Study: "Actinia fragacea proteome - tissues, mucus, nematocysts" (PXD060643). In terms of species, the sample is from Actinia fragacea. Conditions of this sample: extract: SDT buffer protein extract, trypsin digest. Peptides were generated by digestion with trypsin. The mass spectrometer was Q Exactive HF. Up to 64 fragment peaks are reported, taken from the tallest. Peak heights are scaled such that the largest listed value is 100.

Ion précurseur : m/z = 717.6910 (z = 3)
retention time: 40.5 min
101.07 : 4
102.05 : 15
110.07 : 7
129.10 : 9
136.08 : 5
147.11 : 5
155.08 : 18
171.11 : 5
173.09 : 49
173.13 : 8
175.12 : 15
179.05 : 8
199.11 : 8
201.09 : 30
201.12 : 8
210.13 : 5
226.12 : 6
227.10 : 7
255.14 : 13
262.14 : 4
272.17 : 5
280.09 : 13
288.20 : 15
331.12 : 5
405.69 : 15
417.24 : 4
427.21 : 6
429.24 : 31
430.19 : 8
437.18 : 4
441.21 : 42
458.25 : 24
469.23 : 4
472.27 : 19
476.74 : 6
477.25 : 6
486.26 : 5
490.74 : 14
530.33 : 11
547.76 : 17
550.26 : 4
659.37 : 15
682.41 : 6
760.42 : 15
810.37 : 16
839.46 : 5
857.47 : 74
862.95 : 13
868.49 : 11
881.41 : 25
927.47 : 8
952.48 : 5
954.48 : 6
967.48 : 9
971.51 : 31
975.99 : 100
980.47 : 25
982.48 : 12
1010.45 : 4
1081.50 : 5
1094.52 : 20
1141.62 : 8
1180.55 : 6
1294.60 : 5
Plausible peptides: {"AEPESRPQDAVNPTELELR": "firm, 99%"}
Elemental formula: C90H147N27O34
Calculated mass: 2150.0604 Da
Error: -4.3 ppm
Explained intensity: 57%
Backbone bonds with an ion: 13 of 18
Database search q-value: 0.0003
Protein: Tight junction protein ZO-1-like isoform X1 (LOC116307187, A0A6P8J083)
Protein positions: 1255-1273
Neutral mass: 2150.051 Da
Annotated peaks: 175.12 [y1], 288.20 [y2], 417.24 [y3], 530.33 [y4], 659.37 [y5], 760.42 [y6], 857.47 [y7], 429.24 [y7 2+], 971.51 [y8], 486.26 [y8 2+], 1141.62 [y10], 862.95 [y15 2+], 927.47 [y16 2+], 975.99 [y17 2+], 201.09 [b2], 1010.45 [b9], 1081.50 [b10], 1180.55 [b11], 1294.60 [b12], 839.46 [y7-H2O], 954.48 [y8-NH3], 477.25 [y8-H2O 2+], 967.48 [y17-NH3 2+], 173.09 [a2], 171.11 [internal AV], 199.11 [internal PT], 226.12 [internal PQ], 227.10 [internal EP], 101.07 [imm Q], 102.05 [imm E]